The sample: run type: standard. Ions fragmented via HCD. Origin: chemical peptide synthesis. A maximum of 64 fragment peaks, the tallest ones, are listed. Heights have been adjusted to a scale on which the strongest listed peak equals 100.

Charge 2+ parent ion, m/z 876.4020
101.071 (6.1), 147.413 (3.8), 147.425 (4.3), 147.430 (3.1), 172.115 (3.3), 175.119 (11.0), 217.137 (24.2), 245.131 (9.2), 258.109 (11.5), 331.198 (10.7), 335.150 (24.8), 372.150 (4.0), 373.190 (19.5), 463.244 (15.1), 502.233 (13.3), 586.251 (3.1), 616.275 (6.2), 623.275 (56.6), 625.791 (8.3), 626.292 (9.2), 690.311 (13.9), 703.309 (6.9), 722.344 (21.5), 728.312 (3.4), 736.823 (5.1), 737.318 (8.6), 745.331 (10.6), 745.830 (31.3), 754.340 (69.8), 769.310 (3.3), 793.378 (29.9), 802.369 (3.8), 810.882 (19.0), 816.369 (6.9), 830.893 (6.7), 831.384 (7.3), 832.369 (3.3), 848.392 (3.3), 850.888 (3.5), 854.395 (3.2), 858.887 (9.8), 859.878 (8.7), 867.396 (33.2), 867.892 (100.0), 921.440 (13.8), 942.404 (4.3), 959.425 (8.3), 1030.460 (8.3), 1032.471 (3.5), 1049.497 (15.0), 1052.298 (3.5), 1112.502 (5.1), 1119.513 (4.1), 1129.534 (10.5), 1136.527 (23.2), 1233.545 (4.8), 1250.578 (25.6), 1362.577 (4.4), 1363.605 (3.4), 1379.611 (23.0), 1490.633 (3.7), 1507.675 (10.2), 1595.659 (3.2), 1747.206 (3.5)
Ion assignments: 101.071 -> immonium Q, 175.119 -> y1, 217.137 -> a2, 245.131 -> b2, 258.109 -> internal QE, 335.150 -> y2, 372.150 -> internal QEN, 373.190 -> b3, 463.244 -> y3, 502.233 -> b4, 616.275 -> b5, 623.275 -> y4, 625.791 -> y10²⁺, 626.292 -> y10²⁺ isotope, 690.311 -> y11²⁺, 703.309 -> b6, 722.344 -> y5, 745.331 -> y12-H2O²⁺, 745.830 -> y12-NH3²⁺, 754.340 -> y12²⁺, 793.378 -> y6, 802.369 -> y13-NH3²⁺, 810.882 -> y13²⁺, 867.396 -> prec-H2O²⁺, 867.892 -> prec-NH3²⁺, 921.440 -> y7, 942.404 -> b8-NH3, 959.425 -> b8, 1030.460 -> b9, 1032.471 -> y8-NH3, 1049.497 -> y8, 1112.502 -> b10-NH3, 1119.513 -> y9-NH3, 1129.534 -> b10, 1136.527 -> y9, 1233.545 -> y10-NH3, 1250.578 -> y10, 1362.577 -> y11-NH3, 1379.611 -> y11, 1507.675 -> y12
Top candidate: MIQENSQQAVC(cam)KC(cam)R
Chance of being right: 99%
Close rivals: none
PTMs: carbamidomethylation on C11 and carbamidomethylation on C13
Matched intensity: 86%
Cleavages seen: 13 of 13